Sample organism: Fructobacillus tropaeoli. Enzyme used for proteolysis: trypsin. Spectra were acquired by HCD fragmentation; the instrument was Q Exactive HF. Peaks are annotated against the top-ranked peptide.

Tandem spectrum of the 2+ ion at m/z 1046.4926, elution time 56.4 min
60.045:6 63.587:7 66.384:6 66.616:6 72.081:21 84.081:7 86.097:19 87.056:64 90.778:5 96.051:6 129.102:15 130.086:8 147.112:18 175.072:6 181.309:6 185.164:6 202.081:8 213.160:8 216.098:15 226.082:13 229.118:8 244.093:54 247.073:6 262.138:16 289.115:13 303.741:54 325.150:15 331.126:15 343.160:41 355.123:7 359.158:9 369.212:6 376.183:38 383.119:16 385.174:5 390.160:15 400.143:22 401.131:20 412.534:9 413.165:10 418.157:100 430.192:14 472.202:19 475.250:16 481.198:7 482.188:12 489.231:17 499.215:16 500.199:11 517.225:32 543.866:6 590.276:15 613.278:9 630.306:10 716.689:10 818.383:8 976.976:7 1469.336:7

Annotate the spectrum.
y1 = 147.112, y2 = 262.138, y3 = 376.183, y4 = 475.250, y5 = 590.276, y7 = 818.383, b2 = 175.072, b3 = 289.115, b4 = 418.157, b5 = 517.225, b6 = 630.306, y1-H2O = 129.102, y1-NH3 = 130.086, y3-NH3 = 359.158, b4-H2O = 400.143, b4-NH3 = 401.131, b5-H2O = 499.215, b5-NH3 = 500.199, b6-NH3 = 613.278, a1 = 60.045, a4 = 390.160, a5 = 489.231, int. VL-CO = 185.164, int. SN = 202.081, int. VL = 213.160, int. NT = 216.098, int. NE-H2O = 226.082, int. EV = 229.118, int. NE = 244.093, int. NEV-H2O = 325.150, int. SNE = 331.126, int. NEV = 343.160, int. SNEV = 430.192, Imm-V = 72.081, Imm-K-NH3 = 84.081, Imm-L/I = 86.097, Imm-N = 87.056

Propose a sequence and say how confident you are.
SSNEVLANTNMLLDDVNDK
Match probability: 99%

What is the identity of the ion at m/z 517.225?
The ion observed at m/z 517.225 is b5. It represents the first 5 residues (SSNEV), charge 1+.

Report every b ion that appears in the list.
b2, b3, b4, b5 and b6.

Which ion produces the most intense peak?
m/z 418.157: b4, the first 4 residues (SSNE), charge 1+.

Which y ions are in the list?
y1, y2, y3, y4, y5 and y7.